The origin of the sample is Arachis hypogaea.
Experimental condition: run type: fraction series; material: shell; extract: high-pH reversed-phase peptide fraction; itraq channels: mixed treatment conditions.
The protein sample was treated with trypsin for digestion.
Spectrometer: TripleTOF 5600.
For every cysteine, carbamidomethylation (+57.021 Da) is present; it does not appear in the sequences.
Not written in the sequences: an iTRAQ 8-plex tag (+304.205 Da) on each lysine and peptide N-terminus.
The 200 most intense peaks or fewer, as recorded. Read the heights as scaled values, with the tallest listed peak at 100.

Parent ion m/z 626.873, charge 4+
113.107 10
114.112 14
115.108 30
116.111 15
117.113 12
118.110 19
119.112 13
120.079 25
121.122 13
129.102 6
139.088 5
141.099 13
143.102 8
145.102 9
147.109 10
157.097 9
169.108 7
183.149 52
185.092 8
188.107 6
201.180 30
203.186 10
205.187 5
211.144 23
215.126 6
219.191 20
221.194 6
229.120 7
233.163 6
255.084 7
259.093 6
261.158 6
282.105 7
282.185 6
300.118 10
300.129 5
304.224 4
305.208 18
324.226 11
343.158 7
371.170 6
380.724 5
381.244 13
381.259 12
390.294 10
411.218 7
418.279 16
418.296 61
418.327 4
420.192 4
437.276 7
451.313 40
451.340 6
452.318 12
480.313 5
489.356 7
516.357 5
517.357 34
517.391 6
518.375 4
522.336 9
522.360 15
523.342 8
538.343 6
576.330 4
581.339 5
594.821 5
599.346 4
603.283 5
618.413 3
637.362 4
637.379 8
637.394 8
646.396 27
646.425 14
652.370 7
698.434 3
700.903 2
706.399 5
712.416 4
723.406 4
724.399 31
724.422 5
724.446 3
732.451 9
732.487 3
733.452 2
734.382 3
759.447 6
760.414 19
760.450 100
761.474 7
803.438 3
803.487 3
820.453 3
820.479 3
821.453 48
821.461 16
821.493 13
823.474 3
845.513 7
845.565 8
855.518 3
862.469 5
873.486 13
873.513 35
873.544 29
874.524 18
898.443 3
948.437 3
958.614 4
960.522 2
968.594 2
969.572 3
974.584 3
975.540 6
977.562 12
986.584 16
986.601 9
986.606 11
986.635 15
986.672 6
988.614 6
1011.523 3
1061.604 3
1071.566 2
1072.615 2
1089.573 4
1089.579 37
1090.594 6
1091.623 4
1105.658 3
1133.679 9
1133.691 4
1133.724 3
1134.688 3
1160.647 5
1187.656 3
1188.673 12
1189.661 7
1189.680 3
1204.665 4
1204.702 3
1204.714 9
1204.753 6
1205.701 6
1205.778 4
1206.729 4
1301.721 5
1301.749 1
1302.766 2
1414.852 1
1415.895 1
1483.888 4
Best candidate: LVENILFAPILGVPSDAK, probability 0.99
PTMs: only the fixed ones; Chemical formula: C103[13C]14H194N26[15N]2O31; Order not fixed by the main ion series: G12-V13
Assigned peaks: 451.31 [y1], 522.36 [y2], 637.38 [y3], 724.42 [y4], 821.46 [y5], 977.56 [y7], 418.30 [b1], 517.36 [b2], 646.40 [b3], 760.45 [b4], 873.54 [b5], 986.61 [b6], 1133.69 [b7], 1204.71 [b8], 1301.75 [b9], 1414.85 [b10], 706.40 [y4-H2O], 803.44 [y5-H2O], 960.52 [y7-NH3], 1072.62 [y8-H2O], 855.52 [b5-H2O], 968.59 [b6-H2O], 969.57 [b6-NH3], 390.29 [a1], 618.41 [a3], 732.45 [a4], 958.61 [a6], 282.11 [PSD-H2O internal], 300.12 [PSD internal], 324.23 [PIL internal], 343.16 [VEN internal], 480.31 [PILGV internal], 113.11 [tag reporter], 114.11 [tag reporter], 115.11 [tag reporter], 116.11 [tag reporter], 117.11 [tag reporter], 118.11 [tag reporter], 119.11 [tag reporter], 121.12 [tag reporter], 452.32 [y1 13C], 733.45 [a4 13C], 1134.69 [b7 13C]